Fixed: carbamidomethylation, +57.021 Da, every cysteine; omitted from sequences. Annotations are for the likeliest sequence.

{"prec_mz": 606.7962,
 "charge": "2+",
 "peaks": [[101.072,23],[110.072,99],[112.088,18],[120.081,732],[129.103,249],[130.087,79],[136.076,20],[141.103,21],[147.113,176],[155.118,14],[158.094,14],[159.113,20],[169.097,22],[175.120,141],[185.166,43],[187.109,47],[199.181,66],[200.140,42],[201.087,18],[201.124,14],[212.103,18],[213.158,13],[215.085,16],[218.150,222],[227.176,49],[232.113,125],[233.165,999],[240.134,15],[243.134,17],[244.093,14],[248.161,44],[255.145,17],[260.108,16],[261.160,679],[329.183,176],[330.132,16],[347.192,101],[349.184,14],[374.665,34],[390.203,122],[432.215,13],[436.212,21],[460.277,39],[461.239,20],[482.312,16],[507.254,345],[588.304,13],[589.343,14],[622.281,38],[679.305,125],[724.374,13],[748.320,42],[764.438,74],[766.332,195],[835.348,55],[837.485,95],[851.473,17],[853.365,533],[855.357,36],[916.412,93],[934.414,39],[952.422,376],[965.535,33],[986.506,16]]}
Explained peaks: 175.120: y1, 349.184: y3, 436.212: y4, 507.254: y5, 622.281: y6, 679.305: y7, 766.332: y8, 853.365: y9, 952.422: y10, 261.160: b2, 158.094: y1-NH3, 748.320: y8-H2O, 374.665: y8-H2O^2, 835.348: y9-H2O, 934.414: y10-H2O, 233.165: a2, 159.113: internal VS-CO, 169.097: internal VS-H2O, 185.166: internal LV-CO, 187.109: internal VS, 213.158: internal LV, 244.093: internal GDA, 112.088: imm(R-NH3), 120.081: imm(F)
Match: FLVSSGDASSSR, 99%
Chemical formula: C50H81N15O20; Calculated mass: 1211.5782 Da; Precursor error: -0.3 ppm; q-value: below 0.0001; Species: Neurospora crassa; Measured neutral mass: 1211.578 Da

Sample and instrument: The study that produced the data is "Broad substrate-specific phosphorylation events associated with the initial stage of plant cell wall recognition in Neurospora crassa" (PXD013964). Sample species: Neurospora crassa. enzyme=trypsin. The spectra were recorded on Q Exactive.